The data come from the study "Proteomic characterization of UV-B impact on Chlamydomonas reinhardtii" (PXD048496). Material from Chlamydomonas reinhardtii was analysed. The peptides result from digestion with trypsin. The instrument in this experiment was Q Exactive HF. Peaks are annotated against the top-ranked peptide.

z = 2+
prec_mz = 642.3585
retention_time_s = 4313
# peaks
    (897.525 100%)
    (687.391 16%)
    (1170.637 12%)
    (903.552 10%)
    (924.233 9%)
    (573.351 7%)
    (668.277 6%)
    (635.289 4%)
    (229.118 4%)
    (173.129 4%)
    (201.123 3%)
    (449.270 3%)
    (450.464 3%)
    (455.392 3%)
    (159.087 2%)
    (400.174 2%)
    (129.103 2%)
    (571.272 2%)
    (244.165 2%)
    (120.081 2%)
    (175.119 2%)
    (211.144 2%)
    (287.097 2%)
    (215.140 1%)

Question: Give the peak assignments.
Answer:
y1 +R 175.119
y4 +LVW 573.351
y5 +N 687.391
y7 +PL 897.525
y7(2+) 449.270
y10 +DGT 1170.637
b2 +LD 229.118
a2 201.123
int PL 211.144

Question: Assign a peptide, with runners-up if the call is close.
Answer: LDGTPLNLVWR
Confidence in the match: 0.99

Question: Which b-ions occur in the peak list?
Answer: b2.

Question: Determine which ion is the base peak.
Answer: m/z 897.525, ion y7, the last 7 residues (PLNLVWR), charge 1+.

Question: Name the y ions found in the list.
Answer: y1, y4, y5, y7 and y10.